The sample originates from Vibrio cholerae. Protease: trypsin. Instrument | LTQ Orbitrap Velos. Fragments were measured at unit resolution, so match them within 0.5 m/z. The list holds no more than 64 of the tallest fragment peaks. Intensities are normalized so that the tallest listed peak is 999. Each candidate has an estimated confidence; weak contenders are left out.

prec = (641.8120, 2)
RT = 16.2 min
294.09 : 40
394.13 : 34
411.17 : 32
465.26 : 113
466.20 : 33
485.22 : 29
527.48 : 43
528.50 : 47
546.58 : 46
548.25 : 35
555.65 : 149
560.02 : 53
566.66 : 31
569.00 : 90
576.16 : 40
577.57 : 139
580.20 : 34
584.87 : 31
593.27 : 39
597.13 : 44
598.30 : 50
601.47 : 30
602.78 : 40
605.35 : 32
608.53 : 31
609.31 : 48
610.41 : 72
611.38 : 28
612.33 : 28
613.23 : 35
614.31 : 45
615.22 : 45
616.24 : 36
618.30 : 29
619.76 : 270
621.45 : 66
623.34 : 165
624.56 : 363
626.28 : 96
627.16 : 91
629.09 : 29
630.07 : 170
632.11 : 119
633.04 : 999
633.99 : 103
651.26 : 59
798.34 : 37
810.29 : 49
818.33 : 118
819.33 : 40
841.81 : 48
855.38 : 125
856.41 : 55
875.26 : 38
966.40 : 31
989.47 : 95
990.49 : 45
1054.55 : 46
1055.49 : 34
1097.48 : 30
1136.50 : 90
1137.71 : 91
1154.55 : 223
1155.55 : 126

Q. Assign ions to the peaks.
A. 294.09 -> y2+, 465.26 -> y4+, 651.26 -> y6+, 798.34 -> y7+, 855.38 -> y8+, 1097.48 -> y10+, 1154.55 -> y11+, 485.22 -> b5+, 818.33 -> b8+, 989.47 -> b10+, 1136.50 -> b11+, 966.40 -> y9-NH3+, 411.17 -> b4-NH3+, 614.31 -> b6-H2O+, 569.00 -> b11++ or y11-H2O++, 633.04 -> parent-H2O++, 466.20 -> y4+ isotope, 819.33 -> b8+ isotope, 856.41 -> y8+ isotope, 990.49 -> b10+ isotope, 1155.55 -> y11+ isotope

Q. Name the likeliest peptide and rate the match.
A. KGNQGFGEGNFK 99%

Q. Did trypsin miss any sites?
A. 1 altogether: after K1.

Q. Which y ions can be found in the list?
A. y2, y4, y6, y7, y8, y10 and y11.